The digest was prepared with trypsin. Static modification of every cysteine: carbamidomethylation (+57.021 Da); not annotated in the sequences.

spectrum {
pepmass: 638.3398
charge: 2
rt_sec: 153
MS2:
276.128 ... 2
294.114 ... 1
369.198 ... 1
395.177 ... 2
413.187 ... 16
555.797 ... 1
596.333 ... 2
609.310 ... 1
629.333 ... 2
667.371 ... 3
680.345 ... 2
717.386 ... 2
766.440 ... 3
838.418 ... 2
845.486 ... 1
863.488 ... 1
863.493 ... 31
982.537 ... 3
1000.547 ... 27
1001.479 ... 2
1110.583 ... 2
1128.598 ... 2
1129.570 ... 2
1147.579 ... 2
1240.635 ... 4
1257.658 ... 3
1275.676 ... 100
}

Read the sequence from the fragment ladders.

In neutral form, the 2+ precursor at m/z 638.3398 has a mass of 1274.665 Da.

y ions: C-terminus first, starting mass water plus a proton (19.018):
y(n) 596.333: +577.315 = a gap of unknown composition
y(n) 667.371: +71.038 = A
y(n) 766.440: +99.069 = V
y(n) 863.493: +97.053 = P
y(n) 1000.547: +137.054 = H
y(n) 1128.598: +128.051 = Q
Last y ion to MH+: 147.07 = F

b series from the N-terminal end, starting value H+ (1.007):
b2 276.128: +275.121 = maybe F + Q, or K + M(+15.99); order not shown
b3 413.187: +137.059 = H
b5 609.310: +196.123 = maybe P + V; order not shown
b6 680.345: +71.035 = A
b8 838.418: +158.073 = maybe A + S, or G + T; order not shown
b9 1001.479: +163.061 = Y
b10 1129.570: +128.091 = K
From the last b ion up to MH+ less water: 128.09 = K

Combined: FQHPVA[158.073]YKK. These steps give only the mass of each gap.

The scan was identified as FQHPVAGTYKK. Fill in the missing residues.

GT weighs 158.069, for the gap of 158.073.
Its calculated mass is 1274.677 Da, and the precursor gives 1274.665.

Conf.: 0.99
Fragment annotation: 1275.676 = prec | 863.493 = y8 | 1000.547 = y9 | 413.187 = b3 | 982.537 = y9-H2O | 766.440 = y7 | 667.371 = y6 | 1110.583 = y10-H2O | 1128.598 = y10 | 1129.570 = b10 | 1001.479 = b9 | 395.177 = b3-H2O | 629.333 = prec-H2O++ | 838.418 = b8 | 596.333 = y5 | 680.345 = b6 | 276.128 = b2 | 609.310 = b5 | 845.486 = y8-H2O | 555.797 = y10-H2O++